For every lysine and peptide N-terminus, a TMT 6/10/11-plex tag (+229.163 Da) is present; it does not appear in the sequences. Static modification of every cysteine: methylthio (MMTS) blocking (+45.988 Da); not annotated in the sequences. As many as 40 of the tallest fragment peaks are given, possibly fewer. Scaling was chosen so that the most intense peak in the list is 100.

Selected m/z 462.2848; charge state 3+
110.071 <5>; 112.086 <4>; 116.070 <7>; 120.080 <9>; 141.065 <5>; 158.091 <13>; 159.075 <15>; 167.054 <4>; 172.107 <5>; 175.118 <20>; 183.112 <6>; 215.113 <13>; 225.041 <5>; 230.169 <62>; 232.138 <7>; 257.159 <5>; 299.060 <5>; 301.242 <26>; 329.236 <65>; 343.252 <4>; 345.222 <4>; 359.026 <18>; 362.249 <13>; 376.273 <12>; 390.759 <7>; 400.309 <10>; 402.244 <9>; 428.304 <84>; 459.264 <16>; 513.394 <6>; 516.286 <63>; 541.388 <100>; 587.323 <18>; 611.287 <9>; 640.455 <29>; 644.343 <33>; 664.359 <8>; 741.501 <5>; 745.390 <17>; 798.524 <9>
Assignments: 112.086: imm. R-NH3 | 141.065: int(TG-H2O) | 158.091: y1-NH3 | 159.075: int(TG) | 175.118: y1 | 215.113: y2-NH3 | 230.169: intact tag | 232.138: y2 | 301.242: a1 | 329.236: b1 | 345.222: y3 | 400.309: a2 | 402.244: y4 | 428.304: b2 | 459.264: y5 | 513.394: a3 | 516.286: y6 | 541.388: b3 | 587.323: y7 | 640.455: b4 | 644.343: y8 | 741.501: b5 | 745.390: y9 | 798.524: b6
Leading candidate: VVLVTGAGGGLGR
Confidence in the match: confident
Other candidates: none in contention
PTMs: only the fixed ones
Formula: C58[13C]4H110N17[15N]O17
Observed mass: 1383.833 Da

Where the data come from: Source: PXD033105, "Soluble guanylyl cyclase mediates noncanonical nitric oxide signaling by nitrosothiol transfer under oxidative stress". The study's record names Mus musculus and Rattus norvegicus. The proteins had been digested by trypsin. Tandem mass spectra were obtained on Q Exactive HF.